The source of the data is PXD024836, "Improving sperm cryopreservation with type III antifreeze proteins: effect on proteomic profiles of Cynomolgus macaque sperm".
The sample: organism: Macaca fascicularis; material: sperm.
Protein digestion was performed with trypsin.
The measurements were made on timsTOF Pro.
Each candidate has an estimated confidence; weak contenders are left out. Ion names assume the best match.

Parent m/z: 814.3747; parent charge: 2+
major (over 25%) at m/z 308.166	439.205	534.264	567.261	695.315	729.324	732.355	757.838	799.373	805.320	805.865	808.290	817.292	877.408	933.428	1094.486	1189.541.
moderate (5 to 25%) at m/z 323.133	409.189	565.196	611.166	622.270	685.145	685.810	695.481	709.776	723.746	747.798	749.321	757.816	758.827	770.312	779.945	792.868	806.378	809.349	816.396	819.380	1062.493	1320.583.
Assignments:
* 534.264 = y4
* 732.355 = y6 +PT
* 819.380 = y7 +S
* 933.428 = y9 +GG
* 1189.541 = y11 +QQ
* 1320.583 = y12 +M
* 729.324 = y13++ +H
* 757.838 = y14++ +G
* 308.166 = b3 +LGH
* 439.205 = b4 +M
* 567.261 = b5 +Q
* 695.315 = b6 +Q
* 1094.486 = b11
* 749.321 = y14-NH3++
* 805.865 = precursor-NH3++
Matches: {"LGHMQQGGSPTPFDR": "99%"}
Modifications: none; Elemental formula: C69H106N22O22S; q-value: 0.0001; Specificity: one end was not made by the enzyme